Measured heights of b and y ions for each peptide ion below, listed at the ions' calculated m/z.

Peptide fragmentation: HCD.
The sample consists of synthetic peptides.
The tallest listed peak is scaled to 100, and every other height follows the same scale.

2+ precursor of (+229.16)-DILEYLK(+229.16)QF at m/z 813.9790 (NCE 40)
	(345.197,100.00) "b1"
	(458.281,48.00) "b2"
	(571.365,34.01) "b3"
	(651.403,24.00) "y3"
	(667.410,12.00) "b7^2+"
	(700.408,77.00) "b4"
	(731.440,5.00) "b8^2+"
	(764.487,14.00) "y4"
	(863.471,46.00) "b5"
	(927.550,17.00) "y5"
	(976.555,18.01) "b6"
	(1056.593,11.00) "y6"
	(1169.677,8.00) "y7"
	(1282.761,3.00) "y8"

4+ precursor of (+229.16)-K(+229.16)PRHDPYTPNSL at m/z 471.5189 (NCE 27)
	(132.102,20.00) "y1"
	(219.134,27.00) "y2"
	(364.894,45.00) "b5^3+"
	(430.230,6.00) "y4"
	(451.599,20.00) "b7^3+"
	(485.282,97.02) "b8^3+"
	(517.633,7.00) "b9^3+"
	(546.838,23.00) "b5^2+"
	(555.647,100.00) "b10^3+"
	(584.658,21.00) "b11^3+"
	(676.896,7.00) "b7^2+"
	(727.419,27.00) "b8^2+"
	(832.967,6.00) "b10^2+"

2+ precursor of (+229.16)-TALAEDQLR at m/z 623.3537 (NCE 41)
	(175.119,73.00) "y1"
	(288.203,8.00) "y2"
	(331.218,29.00) "b1"
	(402.255,40.99) "b2"
	(416.262,100.00) "y3"
	(515.339,52.98) "b3"
	(531.289,24.00) "y4"
	(586.376,50.00) "b4"
	(660.331,4.00) "y5"
	(715.419,29.00) "b5"
	(731.368,16.00) "y6"
	(830.446,60.99) "b6"
	(844.452,11.00) "y7"
	(915.489,24.00) "y8"
	(958.504,18.01) "b7"

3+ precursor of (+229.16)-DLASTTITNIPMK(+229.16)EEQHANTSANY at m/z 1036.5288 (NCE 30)
	(296.124,10.81) "y2"
	(345.197,64.87) "b1"
	(458.281,24.33) "b2"
	(529.318,29.73) "b3"
	(616.350,37.83) "b4"
	(717.398,21.62) "b5"
	(818.446,83.80) "b6"
	(877.380,27.03) "y8"
	(923.031,45.96) "b13^2+"
	(924.941,83.80) "y14^2+"
	(931.530,54.07) "b7"
	(987.553,43.23) "b14^2+"
	(1032.578,32.43) "b8"
	(1052.074,56.77) "b15^2+"
	(1116.103,100.00) "b16^2+"
	(1146.620,97.33) "b9"
	(1184.633,59.47) "b17^2+"
	(1220.151,40.53) "b18^2+"
	(1259.704,81.07) "b10"
	(1277.173,21.62) "b19^2+"
	(1848.875,16.22) "y14"

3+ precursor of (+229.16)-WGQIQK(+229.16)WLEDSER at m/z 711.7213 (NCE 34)
	(175.119,54.54) "y1"
	(391.194,100.00) "y3"
	(416.250,18.18) "b1"
	(506.221,18.18) "y4"
	(600.369,36.35) "b6^2+"
	(601.330,18.18) "b3"
	(693.408,27.27) "b7^2+"
	(749.950,18.18) "b8^2+"
	(814.472,27.27) "b9^2+"
	(859.457,27.27) "y12^2+"
	(871.985,72.71) "b10^2+"
	(980.022,18.18) "b12^2+"